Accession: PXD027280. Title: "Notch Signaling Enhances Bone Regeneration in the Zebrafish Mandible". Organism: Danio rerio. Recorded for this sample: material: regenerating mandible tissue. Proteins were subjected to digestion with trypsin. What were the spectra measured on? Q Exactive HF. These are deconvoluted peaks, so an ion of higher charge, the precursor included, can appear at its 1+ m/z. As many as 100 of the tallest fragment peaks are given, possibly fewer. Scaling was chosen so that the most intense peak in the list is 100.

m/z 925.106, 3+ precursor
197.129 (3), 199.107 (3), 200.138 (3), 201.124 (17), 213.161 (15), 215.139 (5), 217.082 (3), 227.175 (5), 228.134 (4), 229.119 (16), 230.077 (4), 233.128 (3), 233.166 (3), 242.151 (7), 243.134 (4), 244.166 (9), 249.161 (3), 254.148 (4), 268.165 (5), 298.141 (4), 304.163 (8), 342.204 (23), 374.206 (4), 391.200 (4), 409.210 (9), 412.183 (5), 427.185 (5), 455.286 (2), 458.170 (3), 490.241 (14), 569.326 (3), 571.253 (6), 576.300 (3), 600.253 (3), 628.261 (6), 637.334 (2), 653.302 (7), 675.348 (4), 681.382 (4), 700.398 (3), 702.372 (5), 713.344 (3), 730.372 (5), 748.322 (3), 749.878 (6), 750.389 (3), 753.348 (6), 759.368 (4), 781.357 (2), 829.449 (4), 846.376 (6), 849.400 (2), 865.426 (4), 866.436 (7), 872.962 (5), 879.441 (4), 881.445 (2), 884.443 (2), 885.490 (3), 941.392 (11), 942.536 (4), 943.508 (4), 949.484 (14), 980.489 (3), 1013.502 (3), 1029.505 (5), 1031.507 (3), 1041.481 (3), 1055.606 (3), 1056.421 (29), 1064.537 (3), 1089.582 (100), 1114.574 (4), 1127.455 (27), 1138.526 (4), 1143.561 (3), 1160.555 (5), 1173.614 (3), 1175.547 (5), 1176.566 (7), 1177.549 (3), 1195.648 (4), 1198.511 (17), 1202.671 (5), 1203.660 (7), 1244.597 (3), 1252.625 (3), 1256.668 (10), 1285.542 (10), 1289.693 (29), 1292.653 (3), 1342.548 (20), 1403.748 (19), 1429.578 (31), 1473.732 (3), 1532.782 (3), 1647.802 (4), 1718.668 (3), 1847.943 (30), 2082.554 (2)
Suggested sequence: VIEINPYLLGTMSGSAADC[Carbamidomethyl]QYWER
Confidence: 99%
Modified residues: carbamidomethylation on C19
Elemental formula: C122H185N31O39S2
Monoisotopic mass: 2772.2887 Da
Intensity explained: 31%
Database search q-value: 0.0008
Protein's organism: Danio rerio
Measured neutral mass: 2772.296 Da
Labelled peaks:
m/z 304.16: y2
m/z 490.24: y3
m/z 653.30: y4
m/z 781.36: y5
m/z 941.39: y6
m/z 1056.42: y7
m/z 1127.46: y8
m/z 1198.51: y9
m/z 1285.54: y10
m/z 1342.55: y11
m/z 1429.58: y12
m/z 1718.67: y15
m/z 213.16: b2
m/z 342.20: b3
m/z 455.29: b4
m/z 569.33: b5
m/z 829.45: b7
m/z 942.54: b8
m/z 1055.61: b9
m/z 1195.65: b11-H2O
m/z 374.21: internal PYL